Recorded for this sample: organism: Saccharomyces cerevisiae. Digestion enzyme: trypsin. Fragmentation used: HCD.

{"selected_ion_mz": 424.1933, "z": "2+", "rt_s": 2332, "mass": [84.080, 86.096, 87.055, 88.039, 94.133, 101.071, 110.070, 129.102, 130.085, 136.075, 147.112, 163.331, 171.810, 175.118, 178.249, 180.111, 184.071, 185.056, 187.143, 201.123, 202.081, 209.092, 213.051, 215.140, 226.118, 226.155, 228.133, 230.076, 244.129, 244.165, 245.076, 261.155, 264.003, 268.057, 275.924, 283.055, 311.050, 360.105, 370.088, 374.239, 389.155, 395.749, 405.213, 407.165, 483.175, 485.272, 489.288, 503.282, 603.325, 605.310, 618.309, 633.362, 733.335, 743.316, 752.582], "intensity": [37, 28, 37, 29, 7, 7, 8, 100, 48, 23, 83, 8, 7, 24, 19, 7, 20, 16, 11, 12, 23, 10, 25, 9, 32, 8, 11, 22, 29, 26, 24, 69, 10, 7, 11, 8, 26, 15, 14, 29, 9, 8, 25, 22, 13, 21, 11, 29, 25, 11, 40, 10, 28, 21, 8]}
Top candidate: NDDELNK
Certainty: very high
Modifications: none
Elemental formula: C33H54N10O16
Share of listed intensity explained: 60%
Peak assignments:
84.080,imm(K-NH3)
86.096,imm(L/I)
87.055,a1
88.039,imm(D)
129.102,y1-H2O
130.085,y1-NH3
147.112,y1
202.081,a2
213.051,b2-NH3
228.133,internal LN
230.076,b2
244.129,y2-NH3
245.076,internal DE
261.155,y2
360.105,internal DDE
374.239,y3
485.272,y4-H2O
503.282,y4
618.309,y5
733.335,y6